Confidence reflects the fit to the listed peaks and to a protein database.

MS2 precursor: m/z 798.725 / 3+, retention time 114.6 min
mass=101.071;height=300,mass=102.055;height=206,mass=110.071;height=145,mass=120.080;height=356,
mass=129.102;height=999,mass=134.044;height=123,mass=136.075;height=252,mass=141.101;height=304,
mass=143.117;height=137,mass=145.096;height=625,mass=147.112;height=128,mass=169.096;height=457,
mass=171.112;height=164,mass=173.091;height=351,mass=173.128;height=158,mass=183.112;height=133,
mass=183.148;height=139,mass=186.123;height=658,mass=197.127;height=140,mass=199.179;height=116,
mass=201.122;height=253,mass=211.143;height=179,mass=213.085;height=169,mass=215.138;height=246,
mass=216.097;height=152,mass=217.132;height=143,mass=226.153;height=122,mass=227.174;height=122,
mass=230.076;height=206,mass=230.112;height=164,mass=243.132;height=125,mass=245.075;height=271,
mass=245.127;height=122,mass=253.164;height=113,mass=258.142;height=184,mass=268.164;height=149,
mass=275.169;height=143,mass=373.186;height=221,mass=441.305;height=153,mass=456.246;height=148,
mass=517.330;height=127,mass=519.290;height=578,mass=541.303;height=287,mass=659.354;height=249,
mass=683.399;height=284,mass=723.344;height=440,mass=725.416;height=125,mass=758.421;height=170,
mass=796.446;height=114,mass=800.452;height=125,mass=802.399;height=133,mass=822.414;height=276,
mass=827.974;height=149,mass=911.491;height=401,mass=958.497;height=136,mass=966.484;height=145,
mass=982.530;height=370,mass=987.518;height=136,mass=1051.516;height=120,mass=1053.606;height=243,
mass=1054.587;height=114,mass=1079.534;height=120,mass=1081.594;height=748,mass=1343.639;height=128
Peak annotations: y1 = 147.112, y2 = 275.169, y4 = 519.290, y6 = 723.344, y7 = 822.414, y9 = 1051.516, b2 = 173.091, b12 = 1343.639, y1-18 = 129.102, y2-17 = 258.142, y7-64 = 758.421, y9-64 = 987.518, a2 = 145.096, internal-PFQ = 373.186, imm(Q) = 101.071, imm(E) = 102.055, imm(F) = 120.080
Candidate: TANTDEEARELLTQVGM[Oxidation]PFQK
Assignment confidence: 90%
Other contenders: none
Mods: oxidation on M17
Formula: C101H164N28O37S
Calculated mass: 2393.1533 Da
Explained intensity: 36%
Cleavage: one end was not made by the enzyme
Order taken from the database: T1-A2, N3-L12, T13-Q14, G16-M17, P18-F19

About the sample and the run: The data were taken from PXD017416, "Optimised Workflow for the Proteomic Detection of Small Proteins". This sample is of Bacillus subtilis subsp. subtilis str. 168 origin. Recorded for this sample: strain: 168 trp+; material: cells (intracellular proteins); extract: Lys-C digest; method: Q Exactive, HCD. Fragmentation mode: HCD.